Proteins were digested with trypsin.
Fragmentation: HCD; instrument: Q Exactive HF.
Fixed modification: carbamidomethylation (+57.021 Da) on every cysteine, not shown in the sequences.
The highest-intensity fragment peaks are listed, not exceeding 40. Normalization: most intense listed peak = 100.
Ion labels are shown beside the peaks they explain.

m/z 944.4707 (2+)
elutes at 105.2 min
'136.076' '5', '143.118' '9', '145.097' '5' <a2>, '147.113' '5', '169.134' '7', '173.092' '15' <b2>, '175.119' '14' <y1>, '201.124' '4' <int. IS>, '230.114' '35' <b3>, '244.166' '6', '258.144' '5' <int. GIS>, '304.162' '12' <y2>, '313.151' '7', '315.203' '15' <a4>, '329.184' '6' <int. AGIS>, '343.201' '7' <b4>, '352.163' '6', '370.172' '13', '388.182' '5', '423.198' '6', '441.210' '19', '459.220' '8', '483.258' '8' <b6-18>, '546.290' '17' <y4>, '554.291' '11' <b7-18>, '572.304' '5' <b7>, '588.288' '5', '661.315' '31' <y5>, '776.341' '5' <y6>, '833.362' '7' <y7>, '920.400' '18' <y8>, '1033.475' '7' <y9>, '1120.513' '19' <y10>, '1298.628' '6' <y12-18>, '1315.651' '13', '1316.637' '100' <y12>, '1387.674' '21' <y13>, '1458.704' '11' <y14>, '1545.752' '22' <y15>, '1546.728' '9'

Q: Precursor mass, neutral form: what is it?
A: Taking the proton mass 1.00728 off the m/z and then multiplying by 2 gives 1886.927 Da.

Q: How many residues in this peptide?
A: The peptide has 19 residues.

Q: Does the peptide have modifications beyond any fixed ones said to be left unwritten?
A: Yes. What should be reported: deamidation on N14.

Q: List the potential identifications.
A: TAGISAAPVSISGN(+0.98)DLEER
Confidence: very strong

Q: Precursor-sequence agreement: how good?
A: From the calculated m/z, 944.4684, an error of +2.5 ppm follows.

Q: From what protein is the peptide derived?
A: MICOS complex subunit MIC19 (chch-3, Q21551, Caenorhabditis elegans), residues 84 to 102.

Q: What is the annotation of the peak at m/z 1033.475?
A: Ion: y9. m/z: 1033.475. Corresponds to the last 9 residues (ISGNDLEER), charge 1+.